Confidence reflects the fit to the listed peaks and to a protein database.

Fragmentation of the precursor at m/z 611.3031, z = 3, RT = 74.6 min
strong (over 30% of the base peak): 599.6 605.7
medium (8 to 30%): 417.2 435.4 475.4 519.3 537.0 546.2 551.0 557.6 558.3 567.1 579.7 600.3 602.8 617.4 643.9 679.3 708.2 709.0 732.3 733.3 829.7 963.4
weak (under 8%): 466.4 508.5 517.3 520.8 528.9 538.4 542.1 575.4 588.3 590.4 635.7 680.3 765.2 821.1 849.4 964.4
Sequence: (+229.16)-AFAC(+57.02)LGNHDAEIER
Confidence: 99%
Mods: a TMT 6/10/11-plex tag on the N-terminus and carbamidomethylation on C4; Elemental formula: C75[13C]4H123N22[15N]O25S; Calculated mass: 1830.8886 Da; Mass error: -0.6 ppm; Share of listed intensity explained: 59%; Backbone bonds with an ion: 10 of 13; Protein match: Calcineurin-like phosphoesterase domain-containing protein (PAPYR_4407, A0ABQ8UKA7); Position in protein: 255-268; Precursor neutral mass: 1830.887 Da; Order not fixed by the main ion series: A1-A3, I12-E13
Annotation: 605.7 parent-H2O+++, 599.6 b9-H2O++, 732.3 y6, 435.4 y7++, 829.7 b13++, 963.4 b7, 679.3 b4, 708.2 b11++, 551.0 b8++, 733.3 y6 iso1, 643.9 b10++, 417.2 y3, 546.2 y4, 617.4 y5, 519.3 b3, 964.4 b7 iso1, 680.3 b4 iso1, 849.4 b6, 520.8 y9++

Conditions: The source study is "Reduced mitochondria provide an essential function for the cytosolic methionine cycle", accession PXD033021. The sample was taken from Paratrimastix pyriformis. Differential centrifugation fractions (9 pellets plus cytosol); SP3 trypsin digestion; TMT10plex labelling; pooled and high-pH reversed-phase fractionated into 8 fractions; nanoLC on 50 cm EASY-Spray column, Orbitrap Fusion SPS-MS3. Sample details: material: cells; tmt channels: differential centrifugation subcellular fractions (LOPIT). The sample was digested using trypsin. The instrument in this experiment was Orbitrap Fusion; ions were fragmented by CID. Fragment masses are of low resolution, good to about 0.5 m/z.